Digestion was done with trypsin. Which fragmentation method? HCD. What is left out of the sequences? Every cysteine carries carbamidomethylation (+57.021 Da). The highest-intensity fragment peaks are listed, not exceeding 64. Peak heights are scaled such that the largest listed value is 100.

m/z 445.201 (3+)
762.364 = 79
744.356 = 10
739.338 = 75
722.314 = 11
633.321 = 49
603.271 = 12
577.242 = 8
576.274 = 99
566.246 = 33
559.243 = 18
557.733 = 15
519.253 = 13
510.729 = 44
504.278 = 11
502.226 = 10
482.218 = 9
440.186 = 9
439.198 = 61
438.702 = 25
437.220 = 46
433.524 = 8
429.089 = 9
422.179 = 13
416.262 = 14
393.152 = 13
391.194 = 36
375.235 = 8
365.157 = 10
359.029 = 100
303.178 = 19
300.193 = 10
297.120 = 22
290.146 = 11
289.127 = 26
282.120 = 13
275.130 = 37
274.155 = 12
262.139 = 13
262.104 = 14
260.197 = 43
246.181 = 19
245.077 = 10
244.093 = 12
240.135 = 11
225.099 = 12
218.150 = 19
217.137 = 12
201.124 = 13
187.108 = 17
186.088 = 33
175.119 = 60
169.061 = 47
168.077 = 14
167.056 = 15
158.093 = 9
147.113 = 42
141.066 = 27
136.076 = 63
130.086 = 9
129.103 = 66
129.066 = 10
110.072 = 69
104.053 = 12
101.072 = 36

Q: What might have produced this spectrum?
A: QGQGSHYGQTDR (prob. 0.99)

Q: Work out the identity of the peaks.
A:
175.119  y1
290.146  y2
391.194  y3
519.253  y4
576.274  y5
739.338  y6
438.702  y7++
482.218  y8++
510.729  y9++
603.271  y11++
186.088  b2
502.226  y4-NH3
559.243  y5-NH3
722.314  y6-NH3
566.246  y10-NH3++
168.077  b2-H2O
169.061  b2-NH3
297.120  b3-NH3
440.186  b5-H2O
289.127  b6-H2O++
101.072  a1
158.093  a2
439.198  prec-H2O+++
225.099  internal-SH
282.120  internal-GSH
110.072  imm(H)
136.076  imm(Y)